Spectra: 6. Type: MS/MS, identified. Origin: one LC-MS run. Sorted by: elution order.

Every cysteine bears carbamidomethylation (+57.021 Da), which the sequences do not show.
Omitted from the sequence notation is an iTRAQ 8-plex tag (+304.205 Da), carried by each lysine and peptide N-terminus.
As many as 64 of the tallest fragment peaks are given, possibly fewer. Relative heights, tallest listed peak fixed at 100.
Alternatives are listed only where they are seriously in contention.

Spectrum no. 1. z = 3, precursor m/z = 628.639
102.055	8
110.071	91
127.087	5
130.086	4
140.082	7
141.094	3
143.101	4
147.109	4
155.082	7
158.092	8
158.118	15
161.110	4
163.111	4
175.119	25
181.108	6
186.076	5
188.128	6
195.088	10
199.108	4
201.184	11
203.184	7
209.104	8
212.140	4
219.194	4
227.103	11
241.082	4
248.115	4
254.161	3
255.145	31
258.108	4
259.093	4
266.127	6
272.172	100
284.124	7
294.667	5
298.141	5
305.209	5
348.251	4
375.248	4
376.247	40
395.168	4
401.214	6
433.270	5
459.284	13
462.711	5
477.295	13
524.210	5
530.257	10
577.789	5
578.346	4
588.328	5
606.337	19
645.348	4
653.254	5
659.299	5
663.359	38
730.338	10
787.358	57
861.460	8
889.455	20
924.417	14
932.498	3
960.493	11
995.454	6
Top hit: ATEGPEAHGAEEEPR
Match probability: 0.99
Not ruled out: none in contention
Peak identities: imm. E (102.055) | imm. H (110.071) | int(GP-CO) (127.087) | int(GP) (155.082) | y1-NH3 (158.092) | y1 (175.119) | int(AH-CO) (181.108) | int(HG) (195.088) | int(PE-CO) (199.108) | int(AH) (209.104) | int(PE) (227.103) | int(EE-H2O) (241.082) | y2-H2O (254.161) | y2-NH3 (255.145) | int(GAE) (258.108) | int(EE) (259.093) | int(AHG) (266.127) | y2 (272.172) | int(EGP) (284.124) | int(PEA) (298.141) | cleaved tag (305.209) | a1 (348.251) | b1 (376.247) | int(EAHG) (395.168) | y3 (401.214) | b2-H2O (459.284) | y8 2+ (462.711) | b2 (477.295) | y4 (530.257) | b9 2+ (577.789) | a3 (578.346) | b3-H2O (588.328) | b3 (606.337) | b4-H2O (645.348) | y5 (659.299) | b4 (663.359) | y6 (730.338) | y7 (787.358) | a6 (861.460) | b6 (889.455) | y8 (924.417) | a7 (932.498) | b7 (960.493) | y9 (995.454)

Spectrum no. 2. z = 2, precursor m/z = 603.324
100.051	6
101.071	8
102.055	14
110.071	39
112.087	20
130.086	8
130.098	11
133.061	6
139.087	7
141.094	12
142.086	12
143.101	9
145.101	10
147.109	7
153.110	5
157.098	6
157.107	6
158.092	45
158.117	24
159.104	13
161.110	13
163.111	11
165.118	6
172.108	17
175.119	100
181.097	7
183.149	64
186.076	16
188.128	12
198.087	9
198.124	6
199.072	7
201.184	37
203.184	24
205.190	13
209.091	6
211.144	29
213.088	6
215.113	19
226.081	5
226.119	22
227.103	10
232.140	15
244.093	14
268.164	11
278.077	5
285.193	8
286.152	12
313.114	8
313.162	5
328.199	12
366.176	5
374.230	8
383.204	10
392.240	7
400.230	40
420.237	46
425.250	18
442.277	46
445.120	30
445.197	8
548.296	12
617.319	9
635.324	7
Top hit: DQSEPLGR
Match probability: 0.99
Not ruled out: none in contention
Peak identities: imm. Q (101.071) | imm. E (102.055) | imm. R-NH3 (112.087) | y1-H2O (157.107) | y1-NH3 (158.092) | y1 (175.119) | y2-NH3 (215.113) | y2 (232.140) | int(PLG) (268.164) | y3-NH3 (328.199) | a1 (392.240) | b1 (420.237) | y4-NH3 (425.250) | y4 (442.277) | b2 (548.296) | b3-H2O (617.319) | b3 (635.324)

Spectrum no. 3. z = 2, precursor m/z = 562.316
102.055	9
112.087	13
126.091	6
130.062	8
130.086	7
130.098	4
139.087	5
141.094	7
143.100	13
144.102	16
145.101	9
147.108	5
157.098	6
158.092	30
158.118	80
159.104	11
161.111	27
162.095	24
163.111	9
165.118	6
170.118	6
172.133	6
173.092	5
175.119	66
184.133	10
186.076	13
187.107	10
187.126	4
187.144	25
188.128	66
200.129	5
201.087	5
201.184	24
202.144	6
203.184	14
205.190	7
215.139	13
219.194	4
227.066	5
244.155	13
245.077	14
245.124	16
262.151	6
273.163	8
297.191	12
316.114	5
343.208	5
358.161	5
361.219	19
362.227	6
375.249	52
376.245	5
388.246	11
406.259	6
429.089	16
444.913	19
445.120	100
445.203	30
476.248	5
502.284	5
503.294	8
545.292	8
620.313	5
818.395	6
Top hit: TIEDVSR
Match probability: 0.99
Not ruled out: none in contention
Peak identities: imm. E (102.055) | imm. R-NH3 (112.087) | y1-NH3 (158.092) | y1 (175.119) | y2-NH3 (245.124) | y2 (262.151) | y3-H2O (343.208) | y3 (361.219) | y3 13C (362.227) | b1 (406.259) | y4 (476.248)

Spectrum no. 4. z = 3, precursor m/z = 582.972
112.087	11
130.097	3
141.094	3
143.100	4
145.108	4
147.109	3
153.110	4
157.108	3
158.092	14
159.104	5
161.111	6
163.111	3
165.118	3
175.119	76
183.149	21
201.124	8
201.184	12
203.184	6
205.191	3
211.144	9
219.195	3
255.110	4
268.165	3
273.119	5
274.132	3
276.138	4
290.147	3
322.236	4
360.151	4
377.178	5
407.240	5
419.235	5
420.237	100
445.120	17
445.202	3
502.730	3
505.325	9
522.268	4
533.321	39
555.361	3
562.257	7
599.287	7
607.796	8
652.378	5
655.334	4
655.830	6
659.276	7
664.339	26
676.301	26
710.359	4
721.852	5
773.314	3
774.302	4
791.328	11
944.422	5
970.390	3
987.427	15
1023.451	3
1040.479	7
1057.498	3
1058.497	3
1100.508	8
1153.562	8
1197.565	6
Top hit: DLPLGRDNGQSDR
Match probability: 0.99
Not ruled out: none in contention
Peak identities: imm. R-NH3 (112.087) | y1-H2O (157.108) | y1-NH3 (158.092) | y1 (175.119) | int(LP-CO) (183.149) | int(LP) (211.144) | int(PLG) (268.165) | y2-NH3 (273.119) | y2 (290.147) | y3-NH3 (360.151) | y3 (377.178) | b1 (420.237) | y9 2+ (502.730) | a2 (505.325) | b2 (533.321) | y5 (562.257) | y11-NH3 2+ (599.287) | y11 2+ (607.796) | y12-H2O 2+ (655.334) | y12-NH3 2+ (655.830) | y6-NH3 (659.276) | y12 2+ (664.339) | y6 (676.301) | y7-H2O (773.314) | y7-NH3 (774.302) | y7 (791.328) | y9-NH3 (987.427) | y10-NH3 (1100.508) | y11-NH3 (1197.565)

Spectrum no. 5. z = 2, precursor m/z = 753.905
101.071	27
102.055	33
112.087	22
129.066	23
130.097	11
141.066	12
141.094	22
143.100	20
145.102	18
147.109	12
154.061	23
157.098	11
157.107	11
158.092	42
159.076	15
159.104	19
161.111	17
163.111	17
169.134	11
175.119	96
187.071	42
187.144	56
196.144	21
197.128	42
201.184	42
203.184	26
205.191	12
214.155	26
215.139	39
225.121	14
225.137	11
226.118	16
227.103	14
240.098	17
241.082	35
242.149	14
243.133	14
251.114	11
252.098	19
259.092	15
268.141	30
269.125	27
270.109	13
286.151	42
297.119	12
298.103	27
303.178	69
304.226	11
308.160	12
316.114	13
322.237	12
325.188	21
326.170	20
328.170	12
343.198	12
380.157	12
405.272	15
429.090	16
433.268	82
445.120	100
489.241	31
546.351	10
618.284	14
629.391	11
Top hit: QITIEEGEQR
Match probability: 0.99
Not ruled out: none in contention
Peak identities: imm. Q (101.071) | imm. E (102.055) | imm. R-NH3 (112.087) | y1-H2O (157.107) | y1-NH3 (158.092) | y1 (175.119) | y2-NH3 (286.151) | int(EEG-H2O) (298.103) | y2 (303.178) | int(EEG) (316.114) | a1 (405.272) | b1 (433.268) | y4 (489.241) | b2 (546.351) | y5 (618.284) | b3-H2O (629.391)

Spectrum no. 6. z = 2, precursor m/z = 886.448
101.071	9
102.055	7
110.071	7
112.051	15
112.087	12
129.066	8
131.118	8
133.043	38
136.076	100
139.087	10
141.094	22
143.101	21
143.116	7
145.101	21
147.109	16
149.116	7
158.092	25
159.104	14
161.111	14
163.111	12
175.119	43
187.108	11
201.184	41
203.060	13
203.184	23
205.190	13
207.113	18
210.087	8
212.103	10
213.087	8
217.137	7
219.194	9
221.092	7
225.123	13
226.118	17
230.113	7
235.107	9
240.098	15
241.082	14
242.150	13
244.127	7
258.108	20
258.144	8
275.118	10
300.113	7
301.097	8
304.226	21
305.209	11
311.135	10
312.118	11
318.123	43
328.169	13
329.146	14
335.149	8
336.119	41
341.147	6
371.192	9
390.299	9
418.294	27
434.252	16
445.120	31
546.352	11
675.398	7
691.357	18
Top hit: IQEAYGDVSGLCR
Match probability: 0.99
Not ruled out: none in contention
Peak identities: imm. Q (101.071) | imm. E (102.055) | imm. R-NH3 (112.087) | imm. C(cam) (133.043) | imm. Y (136.076) | y1-NH3 (158.092) | y1 (175.119) | int(VSG-H2O) (226.118) | int(VSG) (244.127) | int(SGL) (258.144) | cleaved tag (305.209) | int(QEA-H2O) (311.135) | y2-NH3 (318.123) | int(QEA) (329.146) | y2 (335.149) | int(YGD) (336.119) | a1 (390.299) | b1 (418.294) | b2 (546.352) | b3 (675.398) | y6 (691.357)

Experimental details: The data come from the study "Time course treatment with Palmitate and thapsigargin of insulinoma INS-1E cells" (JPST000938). The origin of the sample is Rattus rattus. The sample: material: INS-1E insulinoma cells; strain: INS-1E. Digestion was done with trypsin. Acquisition: HCD on LTQ Orbitrap Velos.